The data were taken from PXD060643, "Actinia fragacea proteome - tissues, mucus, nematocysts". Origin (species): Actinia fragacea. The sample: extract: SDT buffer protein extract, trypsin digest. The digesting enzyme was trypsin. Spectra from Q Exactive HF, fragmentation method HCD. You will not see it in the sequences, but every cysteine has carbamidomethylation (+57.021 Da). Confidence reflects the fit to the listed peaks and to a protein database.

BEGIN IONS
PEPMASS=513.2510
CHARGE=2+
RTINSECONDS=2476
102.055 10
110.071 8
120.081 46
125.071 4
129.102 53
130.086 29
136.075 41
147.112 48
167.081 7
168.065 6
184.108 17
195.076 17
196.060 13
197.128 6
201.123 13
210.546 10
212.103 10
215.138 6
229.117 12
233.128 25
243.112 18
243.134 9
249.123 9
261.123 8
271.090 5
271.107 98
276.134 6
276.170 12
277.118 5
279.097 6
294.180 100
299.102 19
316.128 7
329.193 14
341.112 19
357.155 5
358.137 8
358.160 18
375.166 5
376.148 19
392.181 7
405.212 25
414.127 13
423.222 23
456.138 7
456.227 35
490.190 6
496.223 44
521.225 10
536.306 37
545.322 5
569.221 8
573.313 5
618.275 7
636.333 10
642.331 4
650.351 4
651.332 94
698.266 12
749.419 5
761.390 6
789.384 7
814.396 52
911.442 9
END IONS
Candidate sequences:
1) NPYDIEFK	firm
PTMs: none
Calculated mass: 1024.4866 Da
Mass error: +0.9 ppm
Share of listed intensity explained: 69%
Precursor neutral mass: 1024.487 Da
Specificity: one end was not made by the enzyme
Peak labels: Imm-E = 102.055, Imm-F = 120.081, y1-18 = 129.102, y1-17 = 130.086, Imm-Y = 136.075, y1 = 147.112, a2 = 184.108, b2-17 = 195.076, int(DI-28) = 201.123, b2 = 212.103, int(IE-28) = 215.138, int(DI) = 229.117, int(PY-28) = 233.128, int(IE) = 243.134, int(EF-28) = 249.123, int(PY) = 261.123, y2-18 = 276.170, int(EF) = 277.118, int(YD) = 279.097, y2 = 294.180, b3-18 = 357.155, b3-17 = 358.137, int(DIE) = 358.160, b3 = 375.166, int(PYD) = 376.148, int(YDI) = 392.181, y3-18 = 405.212, y3 = 423.222, y7(2+) = 456.227, b4 = 490.190, int(YDIE) = 521.225, y4 = 536.306, int(PYDIE) = 618.275, y5 = 651.332, y6 = 814.396, y7 = 911.442